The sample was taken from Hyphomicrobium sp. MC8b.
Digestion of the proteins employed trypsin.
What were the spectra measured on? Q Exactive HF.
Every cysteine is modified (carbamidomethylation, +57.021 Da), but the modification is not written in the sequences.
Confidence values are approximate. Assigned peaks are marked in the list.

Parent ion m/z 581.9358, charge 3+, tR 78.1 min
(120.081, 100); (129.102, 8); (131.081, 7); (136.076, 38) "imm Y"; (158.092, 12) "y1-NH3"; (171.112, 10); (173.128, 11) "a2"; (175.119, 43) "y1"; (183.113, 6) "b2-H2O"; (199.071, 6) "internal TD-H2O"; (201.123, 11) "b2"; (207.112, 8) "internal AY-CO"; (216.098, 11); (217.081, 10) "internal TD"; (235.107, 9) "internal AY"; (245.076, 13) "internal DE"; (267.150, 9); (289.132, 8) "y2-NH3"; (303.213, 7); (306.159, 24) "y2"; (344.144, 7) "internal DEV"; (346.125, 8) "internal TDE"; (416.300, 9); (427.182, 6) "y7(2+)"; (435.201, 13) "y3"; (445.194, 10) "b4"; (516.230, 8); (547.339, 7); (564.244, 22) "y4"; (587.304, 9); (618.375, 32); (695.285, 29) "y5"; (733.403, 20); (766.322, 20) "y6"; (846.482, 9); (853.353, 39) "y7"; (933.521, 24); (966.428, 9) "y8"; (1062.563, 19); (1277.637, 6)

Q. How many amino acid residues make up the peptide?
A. The peptide has 15 residues.

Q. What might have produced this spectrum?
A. VTDEVAYLSAMEEMR
Match probability: 99%
Likely co-fragmented peptide: LGFFSQESLDAMIKR [z=3] - 171.112 [b2]; 303.213 [y2]; 416.300 [y3]; 547.339 [y4]; 618.375 [y5]; 733.403 [y6]; 846.482 [y7]; 933.521 [y8]; 1062.563 [y9]